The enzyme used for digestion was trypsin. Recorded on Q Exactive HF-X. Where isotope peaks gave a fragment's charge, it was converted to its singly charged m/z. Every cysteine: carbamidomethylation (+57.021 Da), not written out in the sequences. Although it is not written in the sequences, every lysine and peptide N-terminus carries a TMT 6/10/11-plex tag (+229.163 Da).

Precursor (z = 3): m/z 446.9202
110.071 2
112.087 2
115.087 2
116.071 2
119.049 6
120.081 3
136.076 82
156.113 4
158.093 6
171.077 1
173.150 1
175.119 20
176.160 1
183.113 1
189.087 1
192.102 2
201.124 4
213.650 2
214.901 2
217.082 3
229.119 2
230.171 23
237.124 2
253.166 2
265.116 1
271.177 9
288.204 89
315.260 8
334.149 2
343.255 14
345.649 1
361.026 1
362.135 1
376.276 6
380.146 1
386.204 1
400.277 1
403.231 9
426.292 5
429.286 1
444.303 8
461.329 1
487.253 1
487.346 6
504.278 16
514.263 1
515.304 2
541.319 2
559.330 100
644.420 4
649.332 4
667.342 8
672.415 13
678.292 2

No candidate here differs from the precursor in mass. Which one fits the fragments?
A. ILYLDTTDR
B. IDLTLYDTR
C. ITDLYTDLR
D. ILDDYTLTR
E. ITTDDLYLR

C, ITDLYTDLR.

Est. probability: 0.99
Assigned peaks: immonium R-NH3 at 112.087; immonium Y at 136.076; y1-NH3 at 158.093; y1 at 175.119; internal TD-CO at 189.087; internal DL-CO at 201.124; internal TD at 217.082; internal DL at 229.119; cleaved tag at 230.171; internal YT-CO at 237.124; internal YT at 265.116; y2-NH3 at 271.177; y2 at 288.204; a1 at 315.260; b1 at 343.255; internal YTD-H2O at 362.135; internal YTD at 380.146; y3-NH3 at 386.204; y3 at 403.231; b2-H2O at 426.292; b2 at 444.303; y4-NH3 at 487.253; y4 at 504.278; b3-H2O at 541.319; b3 at 559.330; a4 at 644.420; y5-H2O at 649.332; y5 at 667.342; b4 at 672.415